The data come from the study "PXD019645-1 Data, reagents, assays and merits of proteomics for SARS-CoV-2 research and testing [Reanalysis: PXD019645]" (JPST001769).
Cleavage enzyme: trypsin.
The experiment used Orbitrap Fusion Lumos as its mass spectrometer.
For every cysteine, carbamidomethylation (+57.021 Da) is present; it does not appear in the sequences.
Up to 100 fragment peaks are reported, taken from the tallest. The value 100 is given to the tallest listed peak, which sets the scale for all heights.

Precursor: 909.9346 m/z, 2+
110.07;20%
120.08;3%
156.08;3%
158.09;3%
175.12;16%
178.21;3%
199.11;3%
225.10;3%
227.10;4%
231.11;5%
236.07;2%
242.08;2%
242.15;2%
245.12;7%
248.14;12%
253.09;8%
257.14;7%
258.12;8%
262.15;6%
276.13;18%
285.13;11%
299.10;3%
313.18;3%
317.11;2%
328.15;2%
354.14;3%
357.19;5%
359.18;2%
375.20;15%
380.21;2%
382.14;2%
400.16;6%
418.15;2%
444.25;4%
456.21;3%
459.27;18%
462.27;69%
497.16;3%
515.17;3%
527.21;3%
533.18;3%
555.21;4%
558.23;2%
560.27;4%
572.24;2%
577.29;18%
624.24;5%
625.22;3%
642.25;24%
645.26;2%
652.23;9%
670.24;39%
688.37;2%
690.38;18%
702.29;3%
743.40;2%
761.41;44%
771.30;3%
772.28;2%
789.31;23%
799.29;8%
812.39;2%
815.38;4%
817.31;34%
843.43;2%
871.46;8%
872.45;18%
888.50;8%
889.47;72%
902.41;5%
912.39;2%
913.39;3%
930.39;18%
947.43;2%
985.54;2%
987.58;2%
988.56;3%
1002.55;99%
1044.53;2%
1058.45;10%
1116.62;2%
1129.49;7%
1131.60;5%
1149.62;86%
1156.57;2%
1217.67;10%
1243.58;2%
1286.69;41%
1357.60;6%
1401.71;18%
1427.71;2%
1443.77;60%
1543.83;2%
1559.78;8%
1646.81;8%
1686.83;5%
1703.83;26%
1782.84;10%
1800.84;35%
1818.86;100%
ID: DGSGTDHFIQALDSLSR
Chance of being right: 99%
Also possible: none found
Modified residues: none
Calculated mass: 1817.8544 Da
Matched intensity: 74%
Backbone bonds with an ion: 15 of 16
Residues whose order the peaks leave open: S14-L15
Peaks accounted for:
175.12 → y1
262.15 → y2
462.27 → y4
577.29 → y5
690.38 → y6
761.41 → y7
889.47 → y8
1002.55 → y9
1149.62 → y10
1286.69 → y11
1401.71 → y12
1559.78 → y14
1646.81 → y15
1703.83 → y16
317.11 → b4
418.15 → b5
533.18 → b6
670.24 → b7
817.31 → b8
930.39 → b9
1058.45 → b10
1129.49 → b11
1357.60 → b13
158.09 → y1-NH3
245.12 → y2-NH3
444.25 → y4-H2O
560.27 → y5-NH3
743.40 → y7-H2O
871.46 → y8-H2O
872.45 → y8-NH3
242.08 → b3-H2O
299.10 → b4-H2O
515.17 → b6-H2O
652.23 → b7-H2O
912.39 → b9-H2O
642.25 → a7
789.31 → a8
1818.86 → p
225.10 → DH-CO internal
242.15 → IQ internal
253.09 → DH internal
257.14 → HF-CO internal
285.13 → HF internal
313.18 → IQA internal
354.14 → TDH internal
400.16 → DHF internal
110.07 → imm(H)
120.08 → imm(F)